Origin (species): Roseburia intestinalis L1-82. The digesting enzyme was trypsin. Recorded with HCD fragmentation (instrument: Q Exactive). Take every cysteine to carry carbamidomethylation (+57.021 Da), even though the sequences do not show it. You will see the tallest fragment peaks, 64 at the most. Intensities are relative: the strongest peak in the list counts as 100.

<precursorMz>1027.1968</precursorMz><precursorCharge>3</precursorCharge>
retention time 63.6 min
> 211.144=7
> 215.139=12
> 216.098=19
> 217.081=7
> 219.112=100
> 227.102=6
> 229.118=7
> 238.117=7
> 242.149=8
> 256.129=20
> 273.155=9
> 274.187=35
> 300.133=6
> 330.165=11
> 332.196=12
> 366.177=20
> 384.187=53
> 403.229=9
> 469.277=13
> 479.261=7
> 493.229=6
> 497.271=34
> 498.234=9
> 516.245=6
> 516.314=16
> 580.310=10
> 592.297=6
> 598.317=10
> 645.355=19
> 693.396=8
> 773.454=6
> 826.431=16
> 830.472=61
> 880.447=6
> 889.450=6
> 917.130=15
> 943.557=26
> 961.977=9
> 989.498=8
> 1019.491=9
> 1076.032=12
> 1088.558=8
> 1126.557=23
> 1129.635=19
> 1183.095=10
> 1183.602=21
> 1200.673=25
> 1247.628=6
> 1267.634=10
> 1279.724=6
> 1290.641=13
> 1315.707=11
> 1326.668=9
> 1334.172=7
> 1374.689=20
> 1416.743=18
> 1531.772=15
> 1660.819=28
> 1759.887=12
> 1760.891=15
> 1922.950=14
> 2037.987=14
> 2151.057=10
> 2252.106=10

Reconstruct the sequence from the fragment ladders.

The neutral mass is 3078.569 Da for the 3+ precursor at m/z 1027.1968.

y series, C-terminal end first, starting from the mass of water plus a proton (19.018):
y2 274.187: +255.169 = a gap that fits R + V (order open)
y3 403.229: +129.042 = E
y4 516.314: +113.085 = L/I
y5 645.355: +129.041 = E
y6 773.454: +128.099 = K
y7 830.472: +57.018 = G
y8 943.557: +113.085 = L/I
y9 1129.635: +186.078 = W
y10 1200.673: +71.038 = A
y11 1315.707: +115.034 = D
y12 1416.743: +101.036 = T
y13 1531.772: +115.029 = D
y14 1660.819: +129.047 = E
y15 1759.887: +99.068 = V
y16 1922.950: +163.063 = Y
y17 2037.987: +115.037 = D
y18 2151.057: +113.070 = L/I
y19 2252.106: +101.049 = T
Final y -> MH+: 827.47 = a gap, not read here

b series read N-terminus first; origin at a proton (1.007):
b2 219.112: +218.105 = a gap that fits A + F (order open)
b3 332.196: +113.084 = L/I

Joining the ladders at b 332.196 and y 2252.106: 496.28 = a gap, not read here

Reading, N- to C-terminus: <218.105>L<496.28>TLDYVEDTDAWLGKELE<255.169> (unresolved stretches are given as masses). L stands for leucine or isoleucine, which have the same mass.

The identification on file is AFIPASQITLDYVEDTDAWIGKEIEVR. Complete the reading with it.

218.105 = AF (calculated 218.106)
496.28 = PASQI (calculated 496.265)
255.169 = VR (calculated 255.170)
Calculated mass 3078.555 Da; observed 3078.569 Da.

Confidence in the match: 99%
Annotation: 274.187 is y2+ +VR, 403.229 is y3+ +E, 516.314 is y4+ +I, 645.355 is y5+ +E, 773.454 is y6+ +K, 830.472 is y7+ +G, 943.557 is y8+ +I, 1129.635 is y9+ +W, 1200.673 is y10+ +A, 1315.707 is y11+ +D, 1416.743 is y12+ +T, 1531.772 is y13+ +D, 1660.819 is y14+ +E, 1759.887 is y15+ +V, 880.447 is y15++, 1922.950 is y16+ +Y, 961.977 is y16++, 2037.987 is y17+ +D, 1019.491 is y17++, 2151.057 is y18+ +L, 1076.032 is y18++, 2252.106 is y19+ +T, 1126.557 is y19++, 1183.095 is y20++ +I, 1290.641 is y22++ +SQ, 1374.689 is y24++ +PA, 219.112 is b2+ +AF, 332.196 is b3+ +I, 211.144 is int IP, 215.139 is int IT, 216.098 is int SQ, 217.081 is int DT, 229.118 is int LD, 238.117 is int PAS-H2O, 242.149 is int QI, 256.129 is int PAS, 330.165 is int TLD, 384.187 is int PASQ, 493.229 is int TLDY, 497.271 is int PASQI, 598.317 is int PASQIT, 1183.602 is y20++ iso1, 1760.891 is y15+ iso1